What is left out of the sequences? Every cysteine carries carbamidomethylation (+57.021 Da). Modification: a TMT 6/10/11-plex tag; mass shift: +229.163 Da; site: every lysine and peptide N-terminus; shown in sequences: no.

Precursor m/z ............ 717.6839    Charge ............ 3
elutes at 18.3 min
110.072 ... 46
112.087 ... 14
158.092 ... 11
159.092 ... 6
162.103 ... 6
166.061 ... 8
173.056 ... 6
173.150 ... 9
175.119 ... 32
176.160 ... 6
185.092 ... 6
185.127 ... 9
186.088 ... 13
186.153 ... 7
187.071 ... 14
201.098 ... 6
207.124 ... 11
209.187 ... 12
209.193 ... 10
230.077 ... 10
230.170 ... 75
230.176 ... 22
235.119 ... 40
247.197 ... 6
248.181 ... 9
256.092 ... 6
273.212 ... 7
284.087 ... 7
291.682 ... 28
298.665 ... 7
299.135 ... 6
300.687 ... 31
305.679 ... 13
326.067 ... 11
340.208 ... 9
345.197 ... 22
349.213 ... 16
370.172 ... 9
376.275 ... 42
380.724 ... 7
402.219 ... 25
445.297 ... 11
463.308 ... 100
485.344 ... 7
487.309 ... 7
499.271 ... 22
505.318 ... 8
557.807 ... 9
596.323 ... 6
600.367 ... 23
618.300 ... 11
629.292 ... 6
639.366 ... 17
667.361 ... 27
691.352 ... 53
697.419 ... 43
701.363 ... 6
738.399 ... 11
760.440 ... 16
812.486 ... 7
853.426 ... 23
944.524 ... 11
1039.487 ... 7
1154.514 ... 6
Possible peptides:
1. DGPPAADGEDGQDPHSK (secure, 99%)
Mods: only the fixed ones; Calculated monoisotopic mass: 2150.0282 Da; Precursor error: +0.8 ppm; Explained intensity: 64%; Protein match: Thioredoxin domain-containing protein 5 (TXNDC5, Q8NBS9); Location: 47-63; Precursor neutral mass: 2150.030 Da
Annotation: immonium H = 110.07 | int(GQ-28) = 158.09 | int(DG) = 173.06 | int(GQ) = 186.09 | int(AD) = 187.07 | int(PH-28) = 207.12 | whole tag = 230.17 | int(PH) = 235.12 | y3-18^2+ = 291.68 | y3^2+ = 300.69 | y4-18^2+ = 340.21 | b1 = 345.20 | y4^2+ = 349.21 | y1 = 376.28 | b2 = 402.22 | y2-18 = 445.30 | y2 = 463.31 | b3 = 499.27 | b4 = 596.32 | y3 = 600.37 | a5 = 639.37 | b5 = 667.36 | y4 = 697.42 | b6 = 738.40 | b7 = 853.43 | b9 = 1039.49 | b10 = 1154.51

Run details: The material is from Homo sapiens. Sample details: run type: fraction series; material: cells; fraction: 1. Peptides were generated by digestion with trypsin. Acquired on Q Exactive HF with HCD.